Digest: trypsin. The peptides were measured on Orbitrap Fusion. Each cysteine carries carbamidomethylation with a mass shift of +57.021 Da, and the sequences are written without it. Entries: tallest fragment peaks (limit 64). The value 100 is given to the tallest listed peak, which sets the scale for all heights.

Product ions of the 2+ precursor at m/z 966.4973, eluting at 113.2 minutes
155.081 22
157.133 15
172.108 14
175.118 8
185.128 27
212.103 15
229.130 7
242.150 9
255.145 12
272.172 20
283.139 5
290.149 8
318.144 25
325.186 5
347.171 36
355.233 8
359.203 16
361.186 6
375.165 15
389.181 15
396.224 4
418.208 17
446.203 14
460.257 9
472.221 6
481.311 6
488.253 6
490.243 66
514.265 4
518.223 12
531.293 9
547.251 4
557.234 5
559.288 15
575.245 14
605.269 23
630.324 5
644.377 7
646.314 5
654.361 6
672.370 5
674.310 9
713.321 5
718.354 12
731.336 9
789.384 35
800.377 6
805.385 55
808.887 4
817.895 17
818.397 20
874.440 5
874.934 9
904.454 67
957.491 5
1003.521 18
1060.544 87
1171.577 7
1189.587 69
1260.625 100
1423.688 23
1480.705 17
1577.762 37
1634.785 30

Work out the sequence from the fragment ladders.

Charge 2+ and m/z 966.4973 put the neutral mass of the precursor at 1930.980 Da.

For the y series, read from the C-terminus and start from water plus a proton (19.018):
y1 175.118: +156.100 = R
y2 272.172: +97.054 = P
y3 359.203: +87.031 = S
y4 490.243: +131.040 = M
y5 605.269: +115.026 = D
y6 718.354: +113.085 = L/I
y7 805.385: +87.031 = S
y8 904.454: +99.069 = V
y9 1003.521: +99.067 = V
y10 1060.544: +57.023 = G
y11 1189.587: +129.043 = E
y12 1260.625: +71.038 = A
y13 1423.688: +163.063 = Y
y14 1480.705: +57.017 = G
y15 1577.762: +97.057 = P
y16 1634.785: +57.023 = G
Last y ion to MH+: 297.20 = an unassigned stretch

b series, read from the N-terminus, beginning at a proton (1.007):
b2 185.128: +184.121 = possibly A + L/I
b4 355.233: +170.105 = possibly A + V, or G + L/I
b 672.370: +317.137 = possibly M + W

From b 185.128, y 1634.785 and the neutral mass: 113.08 = L/I

Reading, N- to C-terminus: <184.121>LGPGYAEGVVSLDMSPR (unresolved stretches are given as masses). L is written for L/I.

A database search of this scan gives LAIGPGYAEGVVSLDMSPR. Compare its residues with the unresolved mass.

- LA: calculated 184.121, observed 184.121
Its calculated mass is 1930.982 Da, and the precursor gives 1930.980.

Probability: 99%
Identified fragments: 175.118 (y(1)), 272.172 (y(2)), 359.203 (y(3)), 490.243 (y(4)), 605.269 (y(5)), 718.354 (y(6)), 805.385 (y(7)), 904.454 (y(8)), 1003.521 (y(9)), 1060.544 (y(10)), 1189.587 (y(11)), 1260.625 (y(12)), 1423.688 (y(13)), 1480.705 (y(14)), 1577.762 (y(15)), 789.384 (y(15)^2+), 1634.785 (y(16)), 817.895 (y(16)^2+), 874.440 (y(17)^2+), 185.128 (b(2)), 355.233 (b(4)), 672.370 (b(7)), 255.145 (y(2)-NH3), 1171.577 (y(11)-H2O), 808.887 (y(16)-H2O^2+), 654.361 (b(7)-H2O), 157.133 (a(2)), 644.377 (a(7)), 957.491 (precursor-H2O^2+), 155.081 (GP internal), 212.103 (GPG internal), 242.150 (AIG internal), 318.144 (PGY internal), 325.186 (IGPG internal), 375.165 (GPGY internal), 389.181 (PGYA internal), 518.223 (PGYAE internal), 575.245 (PGYAEG internal), 818.397 (y(16)^2+ 13C), 874.934 (y(17)^2+ 13C)